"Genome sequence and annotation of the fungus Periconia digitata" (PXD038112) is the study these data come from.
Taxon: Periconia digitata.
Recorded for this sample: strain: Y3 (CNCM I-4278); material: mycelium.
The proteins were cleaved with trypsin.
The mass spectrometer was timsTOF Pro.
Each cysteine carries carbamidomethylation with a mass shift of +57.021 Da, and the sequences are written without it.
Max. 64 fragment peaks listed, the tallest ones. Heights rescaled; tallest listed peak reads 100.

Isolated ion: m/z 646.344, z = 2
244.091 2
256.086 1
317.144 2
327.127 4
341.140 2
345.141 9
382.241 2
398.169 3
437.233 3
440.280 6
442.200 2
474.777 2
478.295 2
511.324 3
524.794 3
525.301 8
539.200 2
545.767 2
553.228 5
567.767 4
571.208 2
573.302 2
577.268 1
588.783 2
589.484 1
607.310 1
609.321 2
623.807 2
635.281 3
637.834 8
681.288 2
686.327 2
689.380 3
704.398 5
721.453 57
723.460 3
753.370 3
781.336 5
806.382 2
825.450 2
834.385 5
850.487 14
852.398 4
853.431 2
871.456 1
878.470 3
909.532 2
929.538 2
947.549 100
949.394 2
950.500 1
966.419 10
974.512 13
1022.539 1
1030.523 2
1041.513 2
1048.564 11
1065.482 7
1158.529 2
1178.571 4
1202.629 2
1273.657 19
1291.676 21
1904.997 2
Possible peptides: {"AGDTPEPIAPVPK": "99%"}
Modifications: none | Elemental formula: C58H94N14O19 | Calculated monoisotopic mass: 1290.6820 Da | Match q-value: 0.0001 | Species: Periconia digitata | Observed mass: 1290.673 Da | Stretches of unproven order: A1-D3, P7-I8, P10-K13
Peaks accounted for:
* 244.09 = b3
* 317.14 = a4
* 327.13 = b4-18
* 345.14 = b4
* 437.23 = PEPI internal
* 440.28 = y4
* 442.20 = b5
* 478.30 = PIAPV internal
* 511.32 = y5
* 524.79 = y10^2+
* 553.23 = b6-18
* 573.30 = y11-18^2+
* 637.83 = precursor-17^2+
* 721.45 = y7
* 834.39 = b9-18
* 850.49 = y8
* 852.40 = b9
* 929.54 = y9-18
* 947.55 = y9
* 1030.52 = b11-18
* 1202.63 = y12-18
* 1291.68 = precursor